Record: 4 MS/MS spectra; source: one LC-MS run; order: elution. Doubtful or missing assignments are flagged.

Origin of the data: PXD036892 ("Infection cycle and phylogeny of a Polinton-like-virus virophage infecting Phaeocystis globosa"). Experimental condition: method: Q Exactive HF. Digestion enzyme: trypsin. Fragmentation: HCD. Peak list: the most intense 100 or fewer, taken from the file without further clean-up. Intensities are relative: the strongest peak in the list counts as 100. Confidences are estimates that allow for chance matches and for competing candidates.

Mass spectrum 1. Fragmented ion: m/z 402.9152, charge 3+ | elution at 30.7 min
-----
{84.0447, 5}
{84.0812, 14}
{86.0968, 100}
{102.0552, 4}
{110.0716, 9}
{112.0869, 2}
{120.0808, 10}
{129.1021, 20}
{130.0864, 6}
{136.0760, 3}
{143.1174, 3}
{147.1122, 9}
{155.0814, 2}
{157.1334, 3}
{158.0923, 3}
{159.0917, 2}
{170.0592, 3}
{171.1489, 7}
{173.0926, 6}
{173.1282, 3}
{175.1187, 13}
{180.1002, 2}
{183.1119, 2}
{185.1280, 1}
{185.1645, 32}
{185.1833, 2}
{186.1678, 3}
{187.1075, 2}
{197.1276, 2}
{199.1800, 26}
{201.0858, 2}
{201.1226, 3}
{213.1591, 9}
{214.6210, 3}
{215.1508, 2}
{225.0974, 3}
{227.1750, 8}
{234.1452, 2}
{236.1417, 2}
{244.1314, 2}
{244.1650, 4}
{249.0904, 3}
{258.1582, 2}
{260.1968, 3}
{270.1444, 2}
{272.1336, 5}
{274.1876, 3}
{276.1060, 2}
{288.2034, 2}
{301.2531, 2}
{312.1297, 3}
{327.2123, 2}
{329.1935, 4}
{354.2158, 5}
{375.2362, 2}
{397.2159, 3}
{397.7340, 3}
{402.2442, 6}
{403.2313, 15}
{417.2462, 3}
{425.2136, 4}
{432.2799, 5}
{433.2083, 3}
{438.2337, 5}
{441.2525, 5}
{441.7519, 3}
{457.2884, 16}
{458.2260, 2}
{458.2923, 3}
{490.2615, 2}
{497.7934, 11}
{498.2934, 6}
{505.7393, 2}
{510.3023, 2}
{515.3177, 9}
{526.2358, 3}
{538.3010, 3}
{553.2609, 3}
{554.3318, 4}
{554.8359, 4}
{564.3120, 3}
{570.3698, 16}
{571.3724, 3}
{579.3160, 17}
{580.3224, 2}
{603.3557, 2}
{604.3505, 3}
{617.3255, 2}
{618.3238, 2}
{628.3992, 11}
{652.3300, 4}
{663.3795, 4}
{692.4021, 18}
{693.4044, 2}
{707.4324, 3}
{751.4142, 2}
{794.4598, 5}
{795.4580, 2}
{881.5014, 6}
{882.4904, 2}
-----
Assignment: unknown
Observed mass: 1205.724 Da

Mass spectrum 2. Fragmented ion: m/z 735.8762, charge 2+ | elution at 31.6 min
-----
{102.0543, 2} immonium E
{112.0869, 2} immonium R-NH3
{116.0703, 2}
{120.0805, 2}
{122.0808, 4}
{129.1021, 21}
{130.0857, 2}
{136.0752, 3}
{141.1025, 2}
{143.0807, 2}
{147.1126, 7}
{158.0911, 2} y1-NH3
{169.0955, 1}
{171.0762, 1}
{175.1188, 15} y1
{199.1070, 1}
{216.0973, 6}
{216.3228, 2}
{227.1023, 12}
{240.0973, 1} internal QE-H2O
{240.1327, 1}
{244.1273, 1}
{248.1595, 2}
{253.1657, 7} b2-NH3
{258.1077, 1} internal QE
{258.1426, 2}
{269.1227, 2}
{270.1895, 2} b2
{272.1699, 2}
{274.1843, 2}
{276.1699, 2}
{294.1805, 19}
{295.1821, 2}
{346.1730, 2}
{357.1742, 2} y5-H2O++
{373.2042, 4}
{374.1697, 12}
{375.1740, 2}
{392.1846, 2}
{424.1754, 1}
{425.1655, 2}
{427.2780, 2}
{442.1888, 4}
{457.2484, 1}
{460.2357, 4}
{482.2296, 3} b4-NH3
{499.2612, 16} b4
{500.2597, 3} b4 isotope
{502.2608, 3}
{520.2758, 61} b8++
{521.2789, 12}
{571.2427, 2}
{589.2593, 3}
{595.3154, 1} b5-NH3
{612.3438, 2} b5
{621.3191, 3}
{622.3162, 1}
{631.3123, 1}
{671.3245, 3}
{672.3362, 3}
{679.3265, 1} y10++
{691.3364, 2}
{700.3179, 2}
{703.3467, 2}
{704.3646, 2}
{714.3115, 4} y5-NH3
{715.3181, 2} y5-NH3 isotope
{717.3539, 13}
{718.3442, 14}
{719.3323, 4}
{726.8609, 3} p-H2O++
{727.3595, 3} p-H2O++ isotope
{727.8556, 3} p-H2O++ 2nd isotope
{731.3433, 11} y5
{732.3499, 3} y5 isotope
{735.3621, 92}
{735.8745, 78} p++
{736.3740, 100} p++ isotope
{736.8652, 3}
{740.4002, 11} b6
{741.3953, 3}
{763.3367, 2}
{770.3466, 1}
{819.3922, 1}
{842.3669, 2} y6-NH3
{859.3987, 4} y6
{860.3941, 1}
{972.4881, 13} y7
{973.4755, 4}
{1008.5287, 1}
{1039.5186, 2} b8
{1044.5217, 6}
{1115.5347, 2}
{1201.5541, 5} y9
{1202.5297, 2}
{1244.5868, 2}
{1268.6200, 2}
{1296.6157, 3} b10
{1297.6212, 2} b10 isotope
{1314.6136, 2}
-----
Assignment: IRNDIQPW(+15.99)QER [60%]; alternatively IRNDIQP(+15.99)WQER [10%]
Observed mass: 1469.738 Da

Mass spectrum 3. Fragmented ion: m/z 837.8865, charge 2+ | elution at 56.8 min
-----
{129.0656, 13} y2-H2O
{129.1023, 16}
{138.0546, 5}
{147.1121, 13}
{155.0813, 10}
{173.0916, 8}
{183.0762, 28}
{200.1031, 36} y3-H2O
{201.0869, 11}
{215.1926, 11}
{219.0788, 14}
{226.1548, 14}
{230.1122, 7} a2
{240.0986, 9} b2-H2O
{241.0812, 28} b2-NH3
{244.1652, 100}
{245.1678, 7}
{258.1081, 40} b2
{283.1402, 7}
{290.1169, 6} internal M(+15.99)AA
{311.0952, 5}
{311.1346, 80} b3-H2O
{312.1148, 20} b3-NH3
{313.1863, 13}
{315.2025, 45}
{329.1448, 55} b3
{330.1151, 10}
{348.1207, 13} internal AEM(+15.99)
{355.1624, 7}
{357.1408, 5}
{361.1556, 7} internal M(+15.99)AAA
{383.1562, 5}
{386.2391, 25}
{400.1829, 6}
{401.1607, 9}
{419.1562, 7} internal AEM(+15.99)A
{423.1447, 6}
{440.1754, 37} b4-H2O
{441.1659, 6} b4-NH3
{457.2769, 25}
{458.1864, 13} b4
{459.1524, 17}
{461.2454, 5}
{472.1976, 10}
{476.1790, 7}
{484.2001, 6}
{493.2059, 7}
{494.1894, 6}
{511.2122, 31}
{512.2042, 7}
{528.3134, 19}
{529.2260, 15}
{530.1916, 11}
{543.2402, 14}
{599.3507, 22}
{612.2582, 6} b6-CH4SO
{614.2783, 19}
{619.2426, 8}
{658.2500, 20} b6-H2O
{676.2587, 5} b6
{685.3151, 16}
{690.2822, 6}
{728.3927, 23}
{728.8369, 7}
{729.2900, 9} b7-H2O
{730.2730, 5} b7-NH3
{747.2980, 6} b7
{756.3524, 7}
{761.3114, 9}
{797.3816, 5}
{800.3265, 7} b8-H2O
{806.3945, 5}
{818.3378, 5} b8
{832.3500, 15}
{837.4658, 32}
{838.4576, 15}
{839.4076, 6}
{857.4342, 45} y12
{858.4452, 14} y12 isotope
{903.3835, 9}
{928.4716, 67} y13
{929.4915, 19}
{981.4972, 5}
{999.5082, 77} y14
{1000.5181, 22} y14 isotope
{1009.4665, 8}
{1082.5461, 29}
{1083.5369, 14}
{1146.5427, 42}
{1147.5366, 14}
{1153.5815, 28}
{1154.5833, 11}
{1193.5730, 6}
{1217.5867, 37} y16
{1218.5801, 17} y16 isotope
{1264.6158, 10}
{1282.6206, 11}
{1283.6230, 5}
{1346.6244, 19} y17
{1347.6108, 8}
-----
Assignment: QEAEM(+15.99)AAAAAAAAAAAAAAG [35%]; alternatively EQAEM(+15.99)AAAAAAAAAAAAAAG [10%]
Observed mass: 1673.758 Da

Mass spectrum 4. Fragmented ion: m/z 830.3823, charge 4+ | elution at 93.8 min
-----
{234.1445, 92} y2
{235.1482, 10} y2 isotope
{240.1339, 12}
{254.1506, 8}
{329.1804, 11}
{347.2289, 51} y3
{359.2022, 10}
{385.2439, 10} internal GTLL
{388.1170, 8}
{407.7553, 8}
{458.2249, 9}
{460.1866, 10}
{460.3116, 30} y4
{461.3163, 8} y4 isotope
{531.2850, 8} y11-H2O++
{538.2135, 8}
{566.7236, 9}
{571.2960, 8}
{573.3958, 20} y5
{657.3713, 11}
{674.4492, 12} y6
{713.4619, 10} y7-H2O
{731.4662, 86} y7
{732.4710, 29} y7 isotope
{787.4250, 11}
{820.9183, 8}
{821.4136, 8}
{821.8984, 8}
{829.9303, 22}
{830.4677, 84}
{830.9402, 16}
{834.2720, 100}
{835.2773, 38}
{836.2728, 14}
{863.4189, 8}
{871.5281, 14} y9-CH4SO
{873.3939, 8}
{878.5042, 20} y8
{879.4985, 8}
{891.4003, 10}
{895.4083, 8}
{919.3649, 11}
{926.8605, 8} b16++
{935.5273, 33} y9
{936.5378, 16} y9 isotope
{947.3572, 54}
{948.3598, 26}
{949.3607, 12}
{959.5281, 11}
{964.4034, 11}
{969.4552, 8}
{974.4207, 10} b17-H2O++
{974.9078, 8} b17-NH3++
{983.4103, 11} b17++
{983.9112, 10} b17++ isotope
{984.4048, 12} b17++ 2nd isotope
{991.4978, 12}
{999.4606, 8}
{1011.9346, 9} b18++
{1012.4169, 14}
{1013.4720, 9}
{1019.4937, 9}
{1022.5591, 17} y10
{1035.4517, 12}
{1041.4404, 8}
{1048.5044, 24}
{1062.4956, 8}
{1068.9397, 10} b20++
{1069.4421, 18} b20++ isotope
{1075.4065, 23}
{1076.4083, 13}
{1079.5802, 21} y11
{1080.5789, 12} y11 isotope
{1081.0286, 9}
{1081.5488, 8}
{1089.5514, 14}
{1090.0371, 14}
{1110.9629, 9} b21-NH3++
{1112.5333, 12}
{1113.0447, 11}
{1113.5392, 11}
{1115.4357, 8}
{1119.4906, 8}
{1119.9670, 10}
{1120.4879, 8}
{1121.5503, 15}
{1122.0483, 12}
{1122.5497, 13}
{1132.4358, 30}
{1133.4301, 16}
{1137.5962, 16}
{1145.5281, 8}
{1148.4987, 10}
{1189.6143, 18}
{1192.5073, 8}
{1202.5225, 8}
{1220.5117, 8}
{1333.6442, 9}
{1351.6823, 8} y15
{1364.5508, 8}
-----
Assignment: EAEGC(+71.04)DC(+71.04)LQGFTMTHSLGGGTGSGM(+15.99)GTLLISK selected as M+2 [90%]
Chemical formula: C136H222N38O50S4 | Theoretical neutral mass: 3315.4880 Da | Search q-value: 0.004 | Protein match: Tubulin beta chain (PANT1444_LOCUS3371, A0A7S0E3J5) | Location: 123-154 | Observed mass: 3317.500 Da (M+2 peak)